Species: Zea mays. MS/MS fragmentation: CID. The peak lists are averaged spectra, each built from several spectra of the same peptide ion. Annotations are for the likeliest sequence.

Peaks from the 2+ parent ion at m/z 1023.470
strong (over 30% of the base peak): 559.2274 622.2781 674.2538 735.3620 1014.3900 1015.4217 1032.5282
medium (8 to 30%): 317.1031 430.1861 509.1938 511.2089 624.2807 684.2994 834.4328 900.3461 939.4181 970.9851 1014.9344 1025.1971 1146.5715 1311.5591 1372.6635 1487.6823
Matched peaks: [(509.1938, "y(4)"), (622.2781, "y(5)"), (735.3620, "y(6)"), (834.4328, "y(7)"), (1032.5282, "y(9)"), (1146.5715, "y(10)"), (1372.6635, "y(12)"), (1487.6823, "y(13)"), (317.1031, "b(3)"), (430.1861, "b(4)"), (559.2274, "b(5)"), (674.2538, "b(6)"), (900.3461, "b(8)"), (1014.3900, "b(9)"), (1311.5591, "b(12)"), (1014.9344, "parent-NH3(2+)"), (1015.4217, "parent-NH3(2+) 13C")]
Best candidate: SNDLEDPENPTVILC(cam)DSK
Confidence: 99%
Theoretical neutral mass: 2044.9259 Da
Intensity explained: 87%
Backbone bonds with an ion: 10 of 17